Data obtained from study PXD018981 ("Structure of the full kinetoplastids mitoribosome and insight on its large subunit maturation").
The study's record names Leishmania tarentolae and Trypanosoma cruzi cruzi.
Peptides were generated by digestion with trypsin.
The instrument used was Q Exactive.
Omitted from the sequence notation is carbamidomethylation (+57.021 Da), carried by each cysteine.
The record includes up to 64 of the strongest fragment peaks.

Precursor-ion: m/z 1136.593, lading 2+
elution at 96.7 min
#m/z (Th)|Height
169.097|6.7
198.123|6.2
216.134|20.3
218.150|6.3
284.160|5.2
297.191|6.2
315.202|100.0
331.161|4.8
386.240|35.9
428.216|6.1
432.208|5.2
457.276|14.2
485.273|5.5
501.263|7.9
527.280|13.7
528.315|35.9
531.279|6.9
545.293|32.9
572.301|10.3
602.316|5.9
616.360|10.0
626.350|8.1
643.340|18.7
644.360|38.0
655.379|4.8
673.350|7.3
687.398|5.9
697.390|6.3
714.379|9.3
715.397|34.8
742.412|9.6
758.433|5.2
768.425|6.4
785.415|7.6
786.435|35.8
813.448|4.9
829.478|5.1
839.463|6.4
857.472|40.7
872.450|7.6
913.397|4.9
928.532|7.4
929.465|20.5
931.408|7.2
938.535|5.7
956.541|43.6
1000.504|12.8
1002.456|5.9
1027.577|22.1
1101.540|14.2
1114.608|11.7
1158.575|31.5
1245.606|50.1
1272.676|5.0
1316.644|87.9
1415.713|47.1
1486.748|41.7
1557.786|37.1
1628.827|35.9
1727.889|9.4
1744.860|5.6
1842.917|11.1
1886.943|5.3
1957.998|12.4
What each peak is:
| m/z | ion |
|---|---|
| 218.150 | y2+ +AK |
| 315.202 | y3+ +P |
| 386.240 | y4+ +A |
| 457.276 | y5+ +A |
| 528.315 | y6+ +A |
| 643.340 | y7+ +D |
| 714.379 | y8+ +A |
| 785.415 | y9+ +A |
| 872.450 | y10+ +S |
| 929.465 | y11+ +G |
| 1000.504 | y12+ +A |
| 1158.575 | y14+ +GT |
| 1245.606 | y15+ +S |
| 1316.644 | y16+ +A |
| 1415.713 | y17+ +V |
| 1486.748 | y18+ +A |
| 1557.786 | y19+ +A |
| 1628.827 | y20+ +A |
| 1727.889 | y21+ +V |
| 1842.917 | y22+ +D |
| 545.293 | b5+ |
| 644.360 | b6+ +V |
| 715.397 | b7+ +A |
| 786.435 | b8+ +A |
| 857.472 | b9+ +A |
| 956.541 | b10+ +V |
| 1027.577 | b11+ +A |
| 1114.608 | b12+ +S |
| 1272.676 | b14+ +GT |
| 1744.860 | b20+ |
| 1886.943 | b22+ +AA |
| 297.191 | y3-H2O+ |
| 284.160 | b3-H2O+ |
| 527.280 | b5-H2O+ |
| 626.350 | b6-H2O+ |
| 697.390 | b7-H2O+ |
| 768.425 | b8-H2O+ |
| 839.463 | b9-H2O+ |
| 938.535 | b10-H2O+ |
| 829.478 | a9+ |
| 169.097 | int(AP) |
| 198.123 | int(SK-H2O) |
| 216.134 | int(SK) |
| 331.161 | int(SKD) |
| 432.208 | int(TSKD) |
Top hit: ITSKDVAAAVASGTAGSAADAAAPAK
Est. probability: 0.99
Runners-up: -
PTMs: none
Calculated monoisotopic mass: 2271.1707 Da
Share of listed intensity explained: 88%
Cleavages seen: 20 of 25
Protein match: Dihydrolipoamide acetyltransferase component of pyruvate dehydrogenase complex (LtaPh_3627200, A0A640KUM4)
Protein positions: 178-203
Observed mass: 2271.171 Da